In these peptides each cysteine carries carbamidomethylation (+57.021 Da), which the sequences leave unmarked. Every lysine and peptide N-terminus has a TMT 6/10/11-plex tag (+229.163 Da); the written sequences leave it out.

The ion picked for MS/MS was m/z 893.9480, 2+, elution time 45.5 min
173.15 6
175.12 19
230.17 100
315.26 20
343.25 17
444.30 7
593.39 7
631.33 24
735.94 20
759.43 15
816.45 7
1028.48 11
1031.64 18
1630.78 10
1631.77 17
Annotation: 175.12 y1 | 631.33 y5 | 1028.48 y9 | 343.25 b1 | 444.30 b2 | 759.43 b4 | 816.45 b5 | 315.26 a1 | 230.17 tag ion
Proposed sequence: ITWEGPNEMPVER (confidence 99%)
PTMs: only the fixed ones; Elemental formula: C76[13C]4H124N19[15N]O24S; Backbone bonds with an ion: 6 of 12; Precursor neutral mass: 1785.881 Da; Residues whose order the peaks leave open: W3-E4, P6-E8, M9-E12

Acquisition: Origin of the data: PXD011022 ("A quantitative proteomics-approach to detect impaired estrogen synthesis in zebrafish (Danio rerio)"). Taxon: Danio rerio. Conditions of this sample: material: testis; time: 21 days exposure. The peptides result from digestion with trypsin. Recorded on Q Exactive.